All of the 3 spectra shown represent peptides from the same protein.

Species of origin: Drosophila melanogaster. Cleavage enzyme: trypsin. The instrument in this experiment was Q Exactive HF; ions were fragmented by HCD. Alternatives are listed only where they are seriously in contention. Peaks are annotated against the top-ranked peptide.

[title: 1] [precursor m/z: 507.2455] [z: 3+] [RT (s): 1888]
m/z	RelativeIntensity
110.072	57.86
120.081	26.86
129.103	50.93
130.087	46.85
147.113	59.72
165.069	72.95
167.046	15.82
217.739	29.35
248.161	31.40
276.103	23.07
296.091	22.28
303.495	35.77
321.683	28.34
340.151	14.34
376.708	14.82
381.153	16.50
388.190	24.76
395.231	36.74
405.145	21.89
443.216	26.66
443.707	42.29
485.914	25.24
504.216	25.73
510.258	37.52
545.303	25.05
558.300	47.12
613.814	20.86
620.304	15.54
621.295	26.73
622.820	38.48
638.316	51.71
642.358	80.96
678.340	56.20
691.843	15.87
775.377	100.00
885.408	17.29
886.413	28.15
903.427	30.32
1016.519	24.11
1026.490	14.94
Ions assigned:
- y1, 147.11
- y2, 248.16
- y3, 395.23
- y4, 510.26
- y5, 638.32
- y6, 775.38
- y6^2, 388.19
- y7, 903.43
- y8, 1016.52
- y9^2, 558.30
- y10^2, 622.82
- b2, 276.10
- b3, 405.15
- b4, 504.22
- y1-H2O, 129.10
- y1-NH3, 130.09
- y5-H2O, 620.30
- y5-NH3, 621.30
- y7-NH3, 886.41
- y7-H2O^2, 443.22
- y7-NH3^2, 443.71
- y10-H2O^2, 613.81
- y11-NH3^2, 678.34
- precursor-CH4SO^3, 485.91
- internal HQD, 381.15
- immonium H, 110.07
- immonium F, 120.08
Putative IDs:
#1 M(ox)QEVLQHQDFTK (confidence 99%)

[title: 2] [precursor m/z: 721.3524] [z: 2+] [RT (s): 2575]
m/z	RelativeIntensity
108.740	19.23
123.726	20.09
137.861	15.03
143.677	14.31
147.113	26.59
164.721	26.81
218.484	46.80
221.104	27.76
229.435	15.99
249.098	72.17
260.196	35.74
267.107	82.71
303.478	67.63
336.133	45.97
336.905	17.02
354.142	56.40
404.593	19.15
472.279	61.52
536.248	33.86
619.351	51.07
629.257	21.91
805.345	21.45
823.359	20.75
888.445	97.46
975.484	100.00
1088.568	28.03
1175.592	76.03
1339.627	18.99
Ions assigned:
- y1, 147.11
- y2, 260.20
- y4, 472.28
- y5, 619.35
- y8, 888.45
- y9, 975.48
- y10, 1088.57
- y11, 1175.59
- b2, 267.11
- b3, 354.14
- b8, 823.36
- b2-H2O, 249.10
- b3-H2O, 336.13
- b5-H2O, 536.25
- b8-H2O, 805.35
- internal PGDFPD, 629.26
Putative IDs:
#1 EHSISPGDFPDIK (confidence 99%)

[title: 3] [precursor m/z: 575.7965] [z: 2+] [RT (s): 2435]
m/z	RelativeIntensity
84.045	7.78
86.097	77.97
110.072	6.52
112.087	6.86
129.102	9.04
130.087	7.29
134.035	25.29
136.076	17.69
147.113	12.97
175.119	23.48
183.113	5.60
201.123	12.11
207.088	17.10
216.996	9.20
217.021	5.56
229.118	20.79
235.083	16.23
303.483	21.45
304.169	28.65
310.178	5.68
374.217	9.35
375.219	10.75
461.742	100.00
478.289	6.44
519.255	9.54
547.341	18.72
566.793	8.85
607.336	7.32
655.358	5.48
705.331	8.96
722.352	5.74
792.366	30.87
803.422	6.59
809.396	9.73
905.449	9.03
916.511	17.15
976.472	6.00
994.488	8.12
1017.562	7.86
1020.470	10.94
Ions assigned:
- y1, 175.12
- y3, 478.29
- y4, 607.34
- y4^2, 304.17
- y5, 722.35
- y6, 809.40
- y7^2, 461.74
- y8^2, 519.26
- b2, 229.12
- b8, 976.47
- y5-NH3, 705.33
- y6-NH3, 792.37
- y7-NH3, 905.45
- y8-NH3, 1020.47
- a2, 201.12
- precursor-H2O^2, 566.79
- immonium E-H2O, 84.05
- immonium L/I, 86.10
- immonium R-NH3, 112.09
Putative IDs:
#1 LDISDEFRR (confidence 99%)

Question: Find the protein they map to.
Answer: AT21416p (Past1, Q8T8W3).

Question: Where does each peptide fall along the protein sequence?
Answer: LDISDEFRR (197-205), EHSISPGDFPDIK (348-360), MQEVLQHQDFTK (362-373).

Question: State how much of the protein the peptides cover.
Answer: 34 out of 540 residues (6%).